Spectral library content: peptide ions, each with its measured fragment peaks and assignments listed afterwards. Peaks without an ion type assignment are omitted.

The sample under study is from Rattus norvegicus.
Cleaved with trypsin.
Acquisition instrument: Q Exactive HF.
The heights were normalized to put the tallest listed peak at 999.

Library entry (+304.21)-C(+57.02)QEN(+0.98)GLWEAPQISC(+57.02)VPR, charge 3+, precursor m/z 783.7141
(159.0916 m/z, 416) imm. W
(175.1189 m/z, 21) y1
(198.1236 m/z, 24) int PQ-CO
(226.1185 m/z, 132) int PQ
(255.1451 m/z, 43) y2-NH3
(272.1717 m/z, 90) y2
(305.2143 m/z, 25) tag ion
(316.1291 m/z, 63) int WE
(339.2031 m/z, 35) int PQI
(371.2400 m/z, 23) y3
(465.2448 m/z, 72) b1
(531.2710 m/z, 39) y4
(593.3037 m/z, 66) b2
(618.3027 m/z, 187) y5
(685.3346 m/z, 19) int PQISC(+57.02)V
(694.3509 m/z, 21) a3
(722.3463 m/z, 159) b3
(731.3870 m/z, 212) y6
(837.3726 m/z, 118) b4
(841.4349 m/z, 26) y7-H2O
(842.4187 m/z, 46) y7-NH3
(859.4450 m/z, 113) y7
(866.3965 m/z, 34) a5
(894.3942 m/z, 370) b5
(939.4727 m/z, 53) y8-NH3
(956.4980 m/z, 999) y8
(979.4833 m/z, 115) a6
(989.4656 m/z, 63) b6-H2O
(1007.4785 m/z, 511) b6
(1027.5349 m/z, 252) y9
(1138.5662 m/z, 25) y10-H2O
(1156.5778 m/z, 177) y10
(1165.5618 m/z, 29) a7
(1175.5446 m/z, 22) b7-H2O
(1193.5540 m/z, 164) b7
(1322.6006 m/z, 109) b8
(1342.6576 m/z, 67) y11
(1393.6357 m/z, 66) b9
Est. probability: 99%

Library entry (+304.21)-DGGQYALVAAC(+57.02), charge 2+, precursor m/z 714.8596
(136.0757 m/z, 482) imm. Y
(171.1128 m/z, 29) int VA
(179.0484 m/z, 380) y1
(185.1648 m/z, 14) int LV-CO
(213.1597 m/z, 21) int LV
(250.0856 m/z, 172) y2
(284.1967 m/z, 15) int ALV
(305.2144 m/z, 53) tag ion
(321.1227 m/z, 42) y3
(420.2413 m/z, 42) b1
(534.2847 m/z, 40) b3
(634.3474 m/z, 23) a4
(662.3430 m/z, 744) b4
(797.4109 m/z, 78) a5
(825.4061 m/z, 629) b5
(868.4480 m/z, 40) a6
(895.4410 m/z, 14) y8
(896.4431 m/z, 999) b6
(981.5332 m/z, 40) a7
(992.5082 m/z, 16) b7-NH3
(1009.5275 m/z, 371) b7
(1108.5966 m/z, 68) b8
(1179.6342 m/z, 25) b9
Est. probability: 99%

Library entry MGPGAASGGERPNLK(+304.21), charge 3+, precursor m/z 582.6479
(155.0814 m/z, 240) int GP
(161.0742 m/z, 22) a2
(189.0690 m/z, 33) b2
(212.1028 m/z, 108) int PN
(226.1184 m/z, 175) int PGA
(283.1400 m/z, 80) int GPGA
(286.1228 m/z, 32) b3
(297.1555 m/z, 55) int PGAA
(305.2141 m/z, 21) tag ion
(343.1432 m/z, 19) b4
(386.1854 m/z, 25) a5
(414.1805 m/z, 25) b5
(451.3196 m/z, 59) y1
(564.4038 m/z, 21) y2
(657.8761 m/z, 26) y10-H2O²⁺
(775.4994 m/z, 138) y4
(914.5740 m/z, 20) y5-NH3
(931.6006 m/z, 44) y5
(1117.6639 m/z, 61) y7
(1174.6855 m/z, 310) y8
(1261.7173 m/z, 771) y9
(1332.7548 m/z, 874) y10
(1403.7925 m/z, 405) y11
(1442.7992 m/z, 60) y12-H2O
(1460.8134 m/z, 999) y12
(1539.8531 m/z, 22) y13-H2O
(1557.8655 m/z, 231) y13
(1596.8755 m/z, 28) y14-H2O
(1614.8871 m/z, 156) y14
Est. probability: 99%

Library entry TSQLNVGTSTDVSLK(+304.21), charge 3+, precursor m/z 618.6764
(161.0920 m/z, 52) a2
(171.0763 m/z, 68) b2-H2O
(173.1284 m/z, 141) int SL-CO
(187.1077 m/z, 106) int VS
(189.0869 m/z, 62) b2
(201.1233 m/z, 37) int SL
(214.1185 m/z, 28) int NV
(215.1026 m/z, 28) int DV
(216.0979 m/z, 41) int SQ
(217.0818 m/z, 38) int TD
(228.1342 m/z, 56) int LN
(286.1033 m/z, 40) int STD-H2O
(299.1349 m/z, 40) b3-H2O
(304.1138 m/z, 35) int STD
(305.2144 m/z, 109) tag ion
(317.1454 m/z, 69) b3
(356.1928 m/z, 26) int QLN
(430.2295 m/z, 47) b4
(451.3199 m/z, 999) y1
(527.2454 m/z, 46) b5-NH3
(544.2730 m/z, 57) b5
(564.4038 m/z, 367) y2
(625.3313 m/z, 31) b6-H2O
(626.3140 m/z, 61) b6-NH3
(633.4256 m/z, 36) y3-H2O
(643.3412 m/z, 128) b6
(651.4362 m/z, 584) y3
(683.3365 m/z, 27) b7-NH3
(700.3647 m/z, 40) b7
(750.5046 m/z, 82) y4
(865.5316 m/z, 49) y5
(1104.5146 m/z, 26) b11
Est. probability: 99%

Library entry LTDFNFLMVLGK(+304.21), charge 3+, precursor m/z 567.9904
(120.0807 m/z, 103) imm. F
(171.1126 m/z, 13) int LG
(187.1440 m/z, 41) a2
(203.1211 m/z, 38) int MV-CO
(215.1389 m/z, 27) b2
(231.1160 m/z, 18) int MV
(234.1236 m/z, 19) int FN-CO
(235.1075 m/z, 16) int DF-CO
(245.1317 m/z, 15) int LM
(261.1596 m/z, 25) int FL
(262.1184 m/z, 66) int FN
(263.1026 m/z, 17) int DF
(305.2143 m/z, 27) tag ion
(312.1544 m/z, 22) b3-H2O
(330.1656 m/z, 21) b3
(375.2024 m/z, 56) int NFL
(377.1454 m/z, 43) int DFN
(409.1869 m/z, 41) int FNF
(451.3197 m/z, 144) y1
(478.1926 m/z, 27) int TDFN
(506.2443 m/z, 19) int NFLM
(508.3410 m/z, 999) y2
(522.2712 m/z, 17) int FNFL
(524.2136 m/z, 49) int DFNF
(573.2665 m/z, 13) b5-H2O
(574.2476 m/z, 22) b5-NH3
(591.2759 m/z, 78) b5
(621.4251 m/z, 385) y3
(710.3510 m/z, 28) a6
(720.3355 m/z, 34) b6-H2O
(720.4933 m/z, 93) y4
(721.3173 m/z, 87) b6-NH3
(738.3452 m/z, 147) b6
(823.4340 m/z, 17) a7
(833.4188 m/z, 22) b7-H2O
(834.4044 m/z, 63) b7-NH3
(851.4296 m/z, 66) b7
(851.5336 m/z, 43) y5
(965.4472 m/z, 27) b8-NH3
(982.4703 m/z, 28) b8
Est. probability: 99%